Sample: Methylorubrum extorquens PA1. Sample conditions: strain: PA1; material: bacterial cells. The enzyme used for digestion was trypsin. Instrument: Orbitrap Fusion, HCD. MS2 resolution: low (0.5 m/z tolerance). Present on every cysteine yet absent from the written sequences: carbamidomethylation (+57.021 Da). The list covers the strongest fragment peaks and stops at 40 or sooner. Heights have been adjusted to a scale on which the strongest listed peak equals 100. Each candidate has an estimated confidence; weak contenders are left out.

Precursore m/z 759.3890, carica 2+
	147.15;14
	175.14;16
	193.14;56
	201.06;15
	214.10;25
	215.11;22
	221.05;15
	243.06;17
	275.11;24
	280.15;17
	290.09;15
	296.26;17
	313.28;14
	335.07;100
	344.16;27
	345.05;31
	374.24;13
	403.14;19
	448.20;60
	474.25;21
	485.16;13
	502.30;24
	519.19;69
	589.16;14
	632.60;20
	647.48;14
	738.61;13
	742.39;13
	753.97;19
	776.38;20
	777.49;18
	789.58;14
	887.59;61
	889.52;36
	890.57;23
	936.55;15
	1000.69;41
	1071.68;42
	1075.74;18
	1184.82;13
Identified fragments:
y(1) +R 175.14
y(5) 647.48
y(6) +E 776.38
y(7) +L 889.52
y(9) +SV 1075.74
b(2) +EL 243.06
b(7) 742.39
b(9) +EE 1000.69
b(3)-H2O 296.26
a(5) 502.30
y(7) isotope 890.57
First choice: ELAESVLEETELR
Estimated confidence: 99%
Mods: none | Precursor mass error: +0.9 ppm | Bonds covered: 7 of 12 | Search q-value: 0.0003 | Residues the ladder does not order: E1-L2, A3-E4, S5-V6, T10-L12